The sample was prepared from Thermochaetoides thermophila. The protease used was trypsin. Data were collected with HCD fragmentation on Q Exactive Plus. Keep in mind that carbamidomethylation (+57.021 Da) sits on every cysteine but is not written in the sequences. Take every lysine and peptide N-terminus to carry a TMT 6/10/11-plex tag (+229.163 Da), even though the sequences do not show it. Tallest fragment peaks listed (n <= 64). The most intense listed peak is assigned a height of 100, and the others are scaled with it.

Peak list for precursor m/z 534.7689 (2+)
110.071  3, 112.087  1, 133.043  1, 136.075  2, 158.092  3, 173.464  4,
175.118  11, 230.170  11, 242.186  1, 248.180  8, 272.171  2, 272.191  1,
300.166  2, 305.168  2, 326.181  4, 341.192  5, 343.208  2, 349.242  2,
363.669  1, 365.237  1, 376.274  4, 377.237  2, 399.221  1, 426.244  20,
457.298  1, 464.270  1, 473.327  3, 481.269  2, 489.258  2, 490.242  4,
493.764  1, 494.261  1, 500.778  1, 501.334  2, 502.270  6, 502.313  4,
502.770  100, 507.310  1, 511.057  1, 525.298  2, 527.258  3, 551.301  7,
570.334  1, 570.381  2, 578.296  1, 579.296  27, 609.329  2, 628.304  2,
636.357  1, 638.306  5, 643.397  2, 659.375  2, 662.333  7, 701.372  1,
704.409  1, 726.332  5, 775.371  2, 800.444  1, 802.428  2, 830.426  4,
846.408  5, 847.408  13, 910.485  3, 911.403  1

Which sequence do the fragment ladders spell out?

The precursor's neutral mass is 1067.523 Da, given m/z 534.7689 and charge 2+.

y ladder as read from the C-terminus, with water plus a proton (19.018) as the base:
y1 175.118: +156.100 = R
y3 343.208: +168.090 = a gap that may be A + P (this step gives no order)
y4 490.242: +147.034 = M(+15.99)
Taking the last y ion from MH+ leaves 578.29 = a gap that may be W + Y, after taking off the terminal +229.16 (this step gives no order)

b ladder as read from the N-terminus, with a proton (1.007) as the base:
b1 377.237: +376.230 = F with the terminal +229.16
b2 464.270: +87.033 = S
b3 579.296: +115.026 = D
b4 726.332: +147.036 = M(+15.99)
How far from the last b ion to MH+ minus water? 324.19 = an unresolved gap

Reading, N- to C-terminus: FSDM(ox)(168.090 Da)R (unresolved stretches are given as masses).

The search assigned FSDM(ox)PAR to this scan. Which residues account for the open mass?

The gap of 168.090 is PA, calculated 168.090.
Its calculated mass is 1067.527 Da, and the precursor gives 1067.523.

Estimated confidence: very strong, 98%
Peak annotations: imm. R-NH3 = 112.087; y1-NH3 = 158.092; y1 = 175.118; cleaved tag = 230.170; y3-NH3 = 326.181; y3 = 343.208; a1 = 349.242; b1 = 377.237; y4-CH4SO = 426.244; b2 = 464.270; y4 = 490.242; precursor-CH4SO^2+ = 502.770; a3 = 551.301; b3 = 579.296; y6-CH4SO = 628.304; b4-CH4SO = 662.333; b4 = 726.332; b6-CH4SO = 830.426
Likely interfering peptide: NHQPVVMPVAQR/3 at m/z 535.63, with b2 = 481.269; y5 = 570.334; b3 = 609.329; y6 = 701.372; y7 = 800.444